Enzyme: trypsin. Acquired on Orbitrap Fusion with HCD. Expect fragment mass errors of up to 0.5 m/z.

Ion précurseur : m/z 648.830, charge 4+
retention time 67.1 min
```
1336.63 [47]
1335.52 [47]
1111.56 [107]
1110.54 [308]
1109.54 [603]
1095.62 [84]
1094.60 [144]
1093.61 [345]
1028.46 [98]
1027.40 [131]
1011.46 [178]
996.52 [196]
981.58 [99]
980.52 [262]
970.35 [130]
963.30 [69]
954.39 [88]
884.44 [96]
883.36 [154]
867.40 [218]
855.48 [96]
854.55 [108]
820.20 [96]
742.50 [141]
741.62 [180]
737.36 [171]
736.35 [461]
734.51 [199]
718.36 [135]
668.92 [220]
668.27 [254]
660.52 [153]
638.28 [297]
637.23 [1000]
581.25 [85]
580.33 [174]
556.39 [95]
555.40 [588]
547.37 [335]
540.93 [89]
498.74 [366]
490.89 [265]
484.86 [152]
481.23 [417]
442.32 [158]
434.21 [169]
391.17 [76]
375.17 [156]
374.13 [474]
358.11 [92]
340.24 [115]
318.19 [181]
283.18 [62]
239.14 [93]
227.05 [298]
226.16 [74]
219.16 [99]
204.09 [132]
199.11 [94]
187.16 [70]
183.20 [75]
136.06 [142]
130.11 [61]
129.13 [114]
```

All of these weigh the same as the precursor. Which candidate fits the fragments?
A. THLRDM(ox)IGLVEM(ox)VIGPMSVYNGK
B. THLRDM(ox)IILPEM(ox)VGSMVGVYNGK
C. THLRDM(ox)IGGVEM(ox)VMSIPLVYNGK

Option B: THLRDM(ox)IILPEM(ox)VGSMVGVYNGK. Matched b and y ions by option: 10 for A, 24 for B and 10 for C.

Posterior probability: 95%
Peak identities:
637.23	y6
1109.54	b9
555.40	b9^2
736.35	y7
481.23	y4
498.74	b8^2
638.28	y6 isotope
668.27	b11^2
867.40	y8
996.52	b8
318.19	y3
1011.46	y10
580.33	y5
737.36	y7 isotope
434.21	y8^2
442.32	b7^2
883.36	b7
136.06	Y immonium
718.36	y7-H2O
204.09	y2
129.13	y1-H2O
854.55	b15-H2O^2
884.44	b7 isotope
820.20	b14^2
239.14	b2
954.39	y9
581.25	y5 isotope
187.16	y2-NH3
1335.52	b11
1336.63	b11 isotope